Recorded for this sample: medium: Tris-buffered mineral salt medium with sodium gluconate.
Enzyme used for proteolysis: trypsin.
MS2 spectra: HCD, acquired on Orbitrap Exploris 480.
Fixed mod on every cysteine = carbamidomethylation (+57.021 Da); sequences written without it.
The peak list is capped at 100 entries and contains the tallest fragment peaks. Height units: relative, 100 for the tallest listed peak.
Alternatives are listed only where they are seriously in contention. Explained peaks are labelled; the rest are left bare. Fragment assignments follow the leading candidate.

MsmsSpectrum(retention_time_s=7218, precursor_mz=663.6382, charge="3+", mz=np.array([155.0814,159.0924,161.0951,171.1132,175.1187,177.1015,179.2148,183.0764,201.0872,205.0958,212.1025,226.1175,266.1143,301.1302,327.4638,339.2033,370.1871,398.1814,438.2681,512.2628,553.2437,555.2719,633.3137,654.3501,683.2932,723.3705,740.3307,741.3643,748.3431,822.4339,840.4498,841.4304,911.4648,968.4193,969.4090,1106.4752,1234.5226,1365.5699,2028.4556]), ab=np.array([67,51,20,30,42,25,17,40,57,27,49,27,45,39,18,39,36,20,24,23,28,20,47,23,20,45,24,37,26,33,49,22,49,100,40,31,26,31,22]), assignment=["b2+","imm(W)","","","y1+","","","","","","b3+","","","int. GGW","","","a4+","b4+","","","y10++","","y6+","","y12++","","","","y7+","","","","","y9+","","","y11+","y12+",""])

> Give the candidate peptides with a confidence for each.
PGGWLLMEHGYDQGAAMR
Chance of being right: 0.90

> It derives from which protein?
Release factor glutamine methyltransferase (prmC, Q1LIF1), residues 263 to 280.